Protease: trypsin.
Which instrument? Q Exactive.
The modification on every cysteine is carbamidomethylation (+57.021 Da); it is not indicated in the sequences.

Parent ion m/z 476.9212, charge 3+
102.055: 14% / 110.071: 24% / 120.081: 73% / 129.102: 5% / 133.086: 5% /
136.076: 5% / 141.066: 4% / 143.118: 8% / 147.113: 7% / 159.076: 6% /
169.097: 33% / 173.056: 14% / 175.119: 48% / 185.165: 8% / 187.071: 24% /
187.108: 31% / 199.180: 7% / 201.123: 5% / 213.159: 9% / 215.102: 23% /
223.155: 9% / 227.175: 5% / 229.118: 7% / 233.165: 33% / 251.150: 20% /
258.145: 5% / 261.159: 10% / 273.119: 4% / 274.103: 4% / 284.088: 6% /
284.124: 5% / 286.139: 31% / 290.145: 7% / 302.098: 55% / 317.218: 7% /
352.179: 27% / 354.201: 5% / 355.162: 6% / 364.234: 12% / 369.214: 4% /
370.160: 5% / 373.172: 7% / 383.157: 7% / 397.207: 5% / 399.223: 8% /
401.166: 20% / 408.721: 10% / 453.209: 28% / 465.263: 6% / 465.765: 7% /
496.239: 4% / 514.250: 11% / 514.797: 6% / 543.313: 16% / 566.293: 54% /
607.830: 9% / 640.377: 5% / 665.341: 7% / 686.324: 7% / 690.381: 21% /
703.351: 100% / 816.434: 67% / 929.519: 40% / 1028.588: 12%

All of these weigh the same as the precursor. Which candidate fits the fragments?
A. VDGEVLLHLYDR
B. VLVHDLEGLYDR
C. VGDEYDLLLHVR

VDGEVLLHLYDR, labeled A. Looking at matched b and y ions, we get 16 for A, 6 for B and 5 for C.

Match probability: 99%
Annotated peaks: 175.119 y1; 290.145 y2; 453.209 y3; 566.293 y4; 703.351 y5; 352.179 y5^2+; 816.434 y6; 408.721 y6^2+; 929.519 y7; 465.263 y7^2+; 1028.588 y8; 514.797 y8^2+; 607.830 y10^2+; 665.341 y11^2+; 215.102 b2; 401.166 b4; 273.119 y2-17; 686.324 y5-17; 383.157 b4-18; 187.108 a2; 373.172 a4; 159.076 internal GE-28; 173.056 internal DG; 185.165 internal VL-28; 187.071 internal GE; 199.180 internal LL-28; 201.123 internal EV-28; 213.159 internal VL; 223.155 internal LH-28; 227.175 internal LL; 229.118 internal EV; 251.150 internal LH; 284.088 internal DGE-18; 286.139 internal GEV; 302.098 internal DGE; 364.234 internal LLH; 399.223 internal GEVL; 102.055 immonium E; 110.071 immonium H; 136.076 immonium Y